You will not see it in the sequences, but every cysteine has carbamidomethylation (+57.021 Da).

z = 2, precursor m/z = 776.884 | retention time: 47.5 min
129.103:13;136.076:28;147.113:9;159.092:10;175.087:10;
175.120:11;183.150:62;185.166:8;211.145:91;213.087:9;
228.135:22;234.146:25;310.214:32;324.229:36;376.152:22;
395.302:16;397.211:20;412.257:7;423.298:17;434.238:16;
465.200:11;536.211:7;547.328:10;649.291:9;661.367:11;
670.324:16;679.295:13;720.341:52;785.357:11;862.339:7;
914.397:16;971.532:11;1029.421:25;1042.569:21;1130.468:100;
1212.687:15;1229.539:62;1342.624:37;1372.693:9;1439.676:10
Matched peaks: y1 = 147.113; y2 = 234.146; y3 = 397.211; y5 = 670.324; y6 = 785.357; y7 = 914.397; y8 = 1029.421; y9 = 1130.468; y10 = 1229.539; y11 = 1342.624; y12 = 1439.676; y12^2+ = 720.341; b2 = 211.145; b3 = 324.229; b4 = 423.298; y1-H2O = 129.103; a2 = 183.150; a4 = 395.302; internal PLV = 310.214; imm(Y) = 136.076; imm(W) = 159.092
Best match: LPLVTDEDSWYSK
Chance of being right: 0.99
Mods: none | Theoretical neutral mass: 1551.7457 Da | Organism: Homo sapiens | Neutral mass: 1551.753 Da

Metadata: The specimen is from Homo sapiens. Precursor fragmentation: HCD.